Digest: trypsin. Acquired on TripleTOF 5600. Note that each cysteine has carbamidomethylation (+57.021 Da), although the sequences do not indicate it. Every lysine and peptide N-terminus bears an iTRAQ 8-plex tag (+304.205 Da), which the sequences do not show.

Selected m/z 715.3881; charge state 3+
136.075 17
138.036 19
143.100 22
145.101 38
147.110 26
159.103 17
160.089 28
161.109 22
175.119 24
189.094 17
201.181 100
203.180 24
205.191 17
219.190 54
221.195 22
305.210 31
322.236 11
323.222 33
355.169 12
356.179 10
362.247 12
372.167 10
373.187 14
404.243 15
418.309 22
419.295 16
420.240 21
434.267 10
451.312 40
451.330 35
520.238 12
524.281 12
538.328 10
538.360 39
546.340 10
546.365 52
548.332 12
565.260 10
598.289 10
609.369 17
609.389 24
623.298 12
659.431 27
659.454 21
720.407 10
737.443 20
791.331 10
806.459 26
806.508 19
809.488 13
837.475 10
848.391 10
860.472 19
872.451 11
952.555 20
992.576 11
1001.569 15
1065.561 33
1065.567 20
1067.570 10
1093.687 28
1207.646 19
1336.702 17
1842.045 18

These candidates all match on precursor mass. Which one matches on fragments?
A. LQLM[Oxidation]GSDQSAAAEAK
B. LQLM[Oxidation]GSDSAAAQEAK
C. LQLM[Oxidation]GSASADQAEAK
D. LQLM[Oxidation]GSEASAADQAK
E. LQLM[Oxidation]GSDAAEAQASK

E

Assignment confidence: 0.99
Peak assignments: y1 +K 451.312 | y2 +S 538.360 | y3 +A 609.389 | y4 +Q 737.443 | b2 +LQ 546.365 | b3 +L 659.431 | b4 +M[Oxidation] 806.459 | b7 +GSD 1065.561 | b9 +AA 1207.646 | y4-17 720.407